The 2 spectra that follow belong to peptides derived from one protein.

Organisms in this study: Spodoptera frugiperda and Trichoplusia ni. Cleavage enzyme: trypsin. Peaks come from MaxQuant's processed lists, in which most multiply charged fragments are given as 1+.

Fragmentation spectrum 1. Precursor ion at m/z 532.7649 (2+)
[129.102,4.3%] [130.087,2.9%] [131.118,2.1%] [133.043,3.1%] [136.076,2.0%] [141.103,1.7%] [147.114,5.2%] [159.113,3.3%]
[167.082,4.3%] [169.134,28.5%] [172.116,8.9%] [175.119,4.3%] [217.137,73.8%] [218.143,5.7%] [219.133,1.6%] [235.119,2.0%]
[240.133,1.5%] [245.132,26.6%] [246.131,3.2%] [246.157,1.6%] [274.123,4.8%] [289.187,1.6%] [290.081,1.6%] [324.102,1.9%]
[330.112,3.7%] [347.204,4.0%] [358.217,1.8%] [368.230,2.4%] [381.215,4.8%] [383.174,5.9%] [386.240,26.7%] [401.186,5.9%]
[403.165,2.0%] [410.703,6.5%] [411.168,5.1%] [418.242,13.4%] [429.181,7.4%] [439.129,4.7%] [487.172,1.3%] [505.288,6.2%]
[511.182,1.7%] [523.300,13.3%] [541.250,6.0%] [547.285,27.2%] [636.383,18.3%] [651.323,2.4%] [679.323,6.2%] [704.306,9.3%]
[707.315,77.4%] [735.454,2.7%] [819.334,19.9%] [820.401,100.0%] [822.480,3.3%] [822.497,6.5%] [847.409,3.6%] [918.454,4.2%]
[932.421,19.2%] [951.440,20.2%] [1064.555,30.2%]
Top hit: LMLC[Carbamidomethyl]EATAR (99%)
Fragment matches:
133.043 → imm(C(cam))
175.119 → y1+
217.137 → a2+
245.132 → b2+
246.157 → y2+
274.123 → LC[Carbamidomethyl] internal
290.081 → C[Carbamidomethyl]E internal
347.204 → y3+
358.217 → b3+
403.165 → LC[Carbamidomethyl]E internal
410.703 → y7++
418.242 → y4+
547.285 → y5+
707.315 → y6+
820.401 → y7+
951.440 → y8+

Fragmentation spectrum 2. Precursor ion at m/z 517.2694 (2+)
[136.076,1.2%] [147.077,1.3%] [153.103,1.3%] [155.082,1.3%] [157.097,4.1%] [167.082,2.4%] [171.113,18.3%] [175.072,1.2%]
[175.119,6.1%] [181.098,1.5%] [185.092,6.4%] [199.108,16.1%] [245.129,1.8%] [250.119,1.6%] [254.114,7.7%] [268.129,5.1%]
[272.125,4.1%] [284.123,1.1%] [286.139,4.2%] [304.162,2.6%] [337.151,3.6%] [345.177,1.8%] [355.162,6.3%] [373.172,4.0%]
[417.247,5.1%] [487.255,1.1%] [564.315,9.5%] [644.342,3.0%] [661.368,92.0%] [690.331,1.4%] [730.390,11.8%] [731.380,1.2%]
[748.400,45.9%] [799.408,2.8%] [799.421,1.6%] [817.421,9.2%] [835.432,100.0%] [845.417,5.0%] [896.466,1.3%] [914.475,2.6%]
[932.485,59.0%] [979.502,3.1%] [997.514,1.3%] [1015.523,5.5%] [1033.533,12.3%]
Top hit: TPSSPFIER (99%)
Fragment matches:
147.077 → SS-CO internal
157.097 → PS-CO internal
167.082 → PS-H2O internal
171.113 → a2+
175.072 → SS internal
175.119 → y1+
181.098 → b2-H2O+
185.092 → PS internal
199.108 → b2+
245.129 → PF internal
254.114 → PSS-H2O internal
268.129 → b3-H2O+
272.125 → PSS internal
286.139 → b3+
304.162 → y2+
345.177 → a4+
355.162 → b4-H2O+
373.172 → b4+
417.247 → y3+
487.255 → PFIE internal
564.315 → y4+
644.342 → y5-NH3+
661.368 → y5+
731.380 → y6-NH3+
748.400 → y6+
817.421 → y7-H2O+
835.432 → y7+
914.475 → y8-H2O+
932.485 → y8+
1033.533 → prec+

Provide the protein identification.
Probable arginine--tRNA ligase, cytoplasmic (LOC113497820, A0A7E5VYG1, Trichoplusia ni).

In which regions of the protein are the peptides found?
TPSSPFIER (168-176), LMLCEATAR (658-666).

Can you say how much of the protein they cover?
They cover 3% of the protein, 18 of its 683 residues.